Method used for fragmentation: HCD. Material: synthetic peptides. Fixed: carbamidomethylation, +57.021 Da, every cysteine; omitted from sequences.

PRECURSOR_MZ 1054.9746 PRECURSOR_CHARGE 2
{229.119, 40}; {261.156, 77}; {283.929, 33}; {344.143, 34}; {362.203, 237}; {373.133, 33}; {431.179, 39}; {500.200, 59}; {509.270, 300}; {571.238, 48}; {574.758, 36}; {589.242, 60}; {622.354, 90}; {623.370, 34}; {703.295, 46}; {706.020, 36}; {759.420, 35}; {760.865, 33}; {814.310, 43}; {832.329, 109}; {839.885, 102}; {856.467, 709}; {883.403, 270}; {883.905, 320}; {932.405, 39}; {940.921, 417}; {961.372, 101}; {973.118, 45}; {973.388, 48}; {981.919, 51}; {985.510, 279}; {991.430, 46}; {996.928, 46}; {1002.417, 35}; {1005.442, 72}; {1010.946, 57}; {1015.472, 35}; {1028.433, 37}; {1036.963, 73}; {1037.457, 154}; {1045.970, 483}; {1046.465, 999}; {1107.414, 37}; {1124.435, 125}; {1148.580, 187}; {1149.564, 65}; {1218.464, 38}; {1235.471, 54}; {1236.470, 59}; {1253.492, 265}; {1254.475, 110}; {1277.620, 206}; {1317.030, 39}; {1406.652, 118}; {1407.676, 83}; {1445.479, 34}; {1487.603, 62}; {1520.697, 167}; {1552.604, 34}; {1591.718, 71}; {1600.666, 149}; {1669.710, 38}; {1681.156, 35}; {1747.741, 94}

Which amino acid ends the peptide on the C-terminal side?
Lysine (K)

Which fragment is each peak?
b2+ (229.119) | y2+ (261.156) | b3+ (344.143) | y3+ (362.203) | NEE internal (373.133) | b4+ (431.179) | b5-H2O+ (500.200) | y4+ (509.270) | b6-H2O+ (571.238) | b6+ (589.242) | y5+ (622.354) | b7+ (703.295) | y6+ (759.420) | y12++ (760.865) | b8-H2O+ (814.310) | b8+ (832.329) | y14++ (839.885) | y7+ (856.467) | y15++ (883.403) | y15++ iso1 (883.905) | y16-NH3++ (932.405) | y16++ (940.921) | b9+ (961.372) | b17++ (981.919) | y8+ (985.510) | y17-NH3++ (996.928) | y17++ (1005.442) | prec-H2O++ (1045.970) | prec-NH3++ (1046.465) | b10-NH3+ (1107.414) | b10+ (1124.435) | y9+ (1148.580) | b11-H2O+ (1235.471) | b11-NH3+ (1236.470) | b11+ (1253.492) | y10+ (1277.620) | y11+ (1406.652) | b13+ (1487.603) | y12+ (1520.697) | y13+ (1591.718) | b14+ (1600.666) | b15+ (1747.741)

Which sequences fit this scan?
1. VEDSSANEEYEPHLFTNK 0.99

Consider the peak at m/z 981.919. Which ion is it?
m/z 981.919, ion b17++, the first 17 residues (VEDSSANEEYEPHLFTN), charge 2+.